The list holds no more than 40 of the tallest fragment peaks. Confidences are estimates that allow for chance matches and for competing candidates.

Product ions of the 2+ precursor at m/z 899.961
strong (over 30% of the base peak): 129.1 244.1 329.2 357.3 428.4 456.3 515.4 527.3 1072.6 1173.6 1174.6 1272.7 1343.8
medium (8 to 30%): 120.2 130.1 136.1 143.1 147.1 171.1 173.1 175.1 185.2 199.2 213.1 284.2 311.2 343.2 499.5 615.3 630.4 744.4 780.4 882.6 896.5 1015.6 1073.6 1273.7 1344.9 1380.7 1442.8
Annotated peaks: 147.1 [y1+], 428.4 [y4+], 515.4 [y5+], 630.4 [y6+], 744.4 [y7+], 1015.6 [y10+], 1072.6 [y11+], 1173.6 [y12+], 1272.7 [y13+], 1343.8 [y14+], 1442.8 [y15+], 173.1 [b2+], 244.1 [b3+], 357.3 [b4+], 456.3 [b5+], 527.3 [b6+], 129.1 [y1-H2O+], 329.2 [a4+], 882.6 [y9-H2O+ or b10-NH3+], 1073.6 [y11+ isotope], 1174.6 [y12+ isotope], 1273.7 [y13+ isotope], 1344.9 [y14+ isotope]
Peptide: N(deam)GAIVAVTGDGVNDSPALK
Confidence in the match: 98%
Modifications: deamidation on N1
Calculated monoisotopic mass: 1797.9109 Da

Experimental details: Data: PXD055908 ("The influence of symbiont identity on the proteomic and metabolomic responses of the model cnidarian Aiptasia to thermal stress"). The biological material was derived from Exaiptasia diaphana. Sample details: material: host tissue fraction (symbionts removed). The digesting enzyme was trypsin. MS instrument: Orbitrap Fusion Lumos | fragmentation: HCD. Expect fragment mass errors of up to 0.5 m/z.